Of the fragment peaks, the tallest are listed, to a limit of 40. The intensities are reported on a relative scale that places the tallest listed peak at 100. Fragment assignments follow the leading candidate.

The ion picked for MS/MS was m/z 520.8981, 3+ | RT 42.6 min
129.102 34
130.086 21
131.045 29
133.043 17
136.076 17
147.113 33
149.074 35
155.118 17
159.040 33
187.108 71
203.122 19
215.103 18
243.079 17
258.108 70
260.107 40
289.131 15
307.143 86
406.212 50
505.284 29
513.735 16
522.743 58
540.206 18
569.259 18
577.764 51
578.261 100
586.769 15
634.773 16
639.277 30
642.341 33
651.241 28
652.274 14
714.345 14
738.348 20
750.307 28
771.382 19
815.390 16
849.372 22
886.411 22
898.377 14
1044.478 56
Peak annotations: 147.113 y1+ +K, 307.143 y2+ +C(+57.02), 406.212 y3+ +V, 505.284 y4+ +V, 642.341 y5+ +H, 771.382 y6+ +E, 886.411 y7+ +D, 1044.478 y9+ +GT, 522.743 y9++, 586.769 y10++ +Q, 159.040 b1+ +(+43.01)-D, 258.108 b2+ +V, 129.102 y1-H2O+, 130.086 y1-NH3+, 289.131 y2-H2O+, 513.735 y9-H2O++, 577.764 y10-H2O++, 578.261 y10-NH3++, 131.045 a1+, 260.107 int MQ, 133.043 Imm-C(cam)
Top candidate: (+43.01)-DVMQGTDEHVVC(+57.02)K
Estimated confidence: high
Other candidates: none
Calculated mass: 1559.6708 Da
Error: +1.1 ppm
Matched intensity: 66%
Cleavages seen: 11 of 12
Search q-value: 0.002
Source protein: Immunoglobulin heavy constant mu (IGHM, P01871)
Location: 77-89
Observed mass: 1559.672 Da

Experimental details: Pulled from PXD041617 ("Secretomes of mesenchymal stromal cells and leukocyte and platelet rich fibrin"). Sample species: Homo sapiens. Sample details: material: L-PRF conditioned medium; extract: conditioned medium, 3 kDa ultrafiltration. Digest: trypsin. Precursors were fragmented using HCD; instrument: LTQ Orbitrap Elite.